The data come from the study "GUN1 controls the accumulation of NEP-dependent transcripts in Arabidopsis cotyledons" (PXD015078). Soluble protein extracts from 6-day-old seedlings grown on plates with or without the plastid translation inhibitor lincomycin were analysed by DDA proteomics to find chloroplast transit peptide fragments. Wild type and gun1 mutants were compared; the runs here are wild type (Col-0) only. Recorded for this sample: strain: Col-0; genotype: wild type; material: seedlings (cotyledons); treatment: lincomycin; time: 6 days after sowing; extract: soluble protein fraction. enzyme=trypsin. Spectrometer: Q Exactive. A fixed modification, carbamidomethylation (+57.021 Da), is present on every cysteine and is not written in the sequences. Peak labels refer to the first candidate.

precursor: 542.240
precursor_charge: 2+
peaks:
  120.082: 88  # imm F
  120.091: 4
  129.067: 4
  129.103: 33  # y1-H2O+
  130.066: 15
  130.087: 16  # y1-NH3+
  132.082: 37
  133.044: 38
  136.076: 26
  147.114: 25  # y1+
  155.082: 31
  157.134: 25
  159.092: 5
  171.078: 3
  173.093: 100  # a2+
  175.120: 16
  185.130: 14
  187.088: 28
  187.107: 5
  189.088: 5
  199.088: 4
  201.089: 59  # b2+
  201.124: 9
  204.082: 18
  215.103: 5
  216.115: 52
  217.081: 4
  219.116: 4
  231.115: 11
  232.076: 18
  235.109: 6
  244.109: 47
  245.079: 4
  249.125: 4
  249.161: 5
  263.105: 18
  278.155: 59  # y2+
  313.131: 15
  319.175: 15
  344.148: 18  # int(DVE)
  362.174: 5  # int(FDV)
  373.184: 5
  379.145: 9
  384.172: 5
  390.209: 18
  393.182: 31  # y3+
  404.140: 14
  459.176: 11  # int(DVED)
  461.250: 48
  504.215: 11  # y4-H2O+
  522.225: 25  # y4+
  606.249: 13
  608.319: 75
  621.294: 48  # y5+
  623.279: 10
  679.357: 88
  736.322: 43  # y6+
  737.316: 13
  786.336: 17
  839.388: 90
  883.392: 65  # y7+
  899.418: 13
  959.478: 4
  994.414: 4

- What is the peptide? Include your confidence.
  AEFDVEDMK
Conf.: 99%

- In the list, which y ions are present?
  y1, y2, y3, y4, y5, y6 and y7.

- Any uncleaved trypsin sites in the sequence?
  No, none.